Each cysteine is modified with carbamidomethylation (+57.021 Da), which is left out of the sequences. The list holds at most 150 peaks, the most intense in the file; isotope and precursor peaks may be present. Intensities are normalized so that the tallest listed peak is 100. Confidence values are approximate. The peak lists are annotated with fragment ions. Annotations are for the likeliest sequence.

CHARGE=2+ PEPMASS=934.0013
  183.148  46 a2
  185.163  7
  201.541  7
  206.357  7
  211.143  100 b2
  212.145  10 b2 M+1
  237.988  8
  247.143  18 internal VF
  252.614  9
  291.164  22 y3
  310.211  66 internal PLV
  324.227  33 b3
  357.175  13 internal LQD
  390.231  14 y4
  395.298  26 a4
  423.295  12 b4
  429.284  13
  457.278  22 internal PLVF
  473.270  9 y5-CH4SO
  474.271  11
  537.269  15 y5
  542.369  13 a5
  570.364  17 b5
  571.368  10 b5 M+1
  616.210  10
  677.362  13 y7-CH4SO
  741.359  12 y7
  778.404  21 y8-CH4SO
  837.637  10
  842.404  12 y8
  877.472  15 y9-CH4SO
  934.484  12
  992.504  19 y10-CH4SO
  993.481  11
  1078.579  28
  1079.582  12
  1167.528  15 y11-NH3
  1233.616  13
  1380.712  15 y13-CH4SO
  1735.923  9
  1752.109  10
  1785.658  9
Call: IPLVFLQDVTGFM(ox)VGSK, high, 99%
PTMs: oxidation on M13
Chemical formula: C87H139N19O24S
Calculated mass: 1865.9961 Da
Explained intensity: 75%
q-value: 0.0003
Protein match: Propionyl-CoA carboxylase (Fjoh_2546, A5FGV0)
Residues: 374-390
Species: Flavobacterium johnsoniae
Residues whose order the peaks leave open: I1-P2, L6-V9, G11-F12, G15-K17

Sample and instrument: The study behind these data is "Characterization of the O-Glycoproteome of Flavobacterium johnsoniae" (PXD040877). Sampled organism(s): Flavobacterium johnsoniae UW101. The sample: strain: UW101; material: soluble fraction; extract: SDS-PAGE gel bands, trypsin digest. Proteins were proteolysed with trypsin. Instrument | Orbitrap Fusion Lumos.